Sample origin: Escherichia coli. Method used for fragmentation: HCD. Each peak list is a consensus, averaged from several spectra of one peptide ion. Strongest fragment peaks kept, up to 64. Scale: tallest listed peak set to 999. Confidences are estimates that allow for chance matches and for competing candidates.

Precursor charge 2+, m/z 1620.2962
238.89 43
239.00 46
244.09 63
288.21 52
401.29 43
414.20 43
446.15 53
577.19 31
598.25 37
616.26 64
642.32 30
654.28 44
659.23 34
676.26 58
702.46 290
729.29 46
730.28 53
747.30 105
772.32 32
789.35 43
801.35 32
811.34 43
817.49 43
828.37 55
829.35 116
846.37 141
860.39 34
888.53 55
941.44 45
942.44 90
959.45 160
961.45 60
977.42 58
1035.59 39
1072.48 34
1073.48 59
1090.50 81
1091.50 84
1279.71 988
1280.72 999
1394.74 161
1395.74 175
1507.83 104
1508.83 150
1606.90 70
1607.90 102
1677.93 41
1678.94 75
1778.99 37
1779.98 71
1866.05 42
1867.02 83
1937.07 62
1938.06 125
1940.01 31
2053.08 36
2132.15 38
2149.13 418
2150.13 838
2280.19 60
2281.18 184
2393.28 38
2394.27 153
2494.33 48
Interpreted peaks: y2 +IR 288.21 | y3 +I 401.29 | y6 +STL 702.46 | y7 +D 817.49 | y8 +A 888.53 | y9 +F 1035.59 | y11 +PF 1279.71 | y12 +D 1394.74 | y13 +I 1507.83 | y14 +V 1606.90 | y15 +A 1677.93 | y16 +T 1778.99 | y18 +AS 1937.07 | y20 +PD 2149.13 | y21 +M 2280.19 | y22 +L 2393.28 | b10 1091.50 | b7-H2O 730.28 | b8-H2O 829.35 | b9-H2O 942.44 | b10-H2O 1073.48 | y11 isotope 1280.72 | y12 isotope 1395.74 | y13 isotope 1508.83 | y14 isotope 1607.90 | y15 isotope 1678.94 | y16 isotope 1779.98 | y18 isotope 1938.06 | y20 isotope 2150.13
Candidate sequences:
1. GIN[Deamidated]ESDMVLMPDASTAVIDPFFADSTLIIR (very strong)
Chemical formula: C143H227N33O48S2
Backbone bonds with an ion: 16 of 29
From protein: Glutamine synthetase (glnA, P0A9C5)
Order not shown by the fragments: G1-V8, P11-D12, A13-S14, P20-F21, S25-L27, I29-R30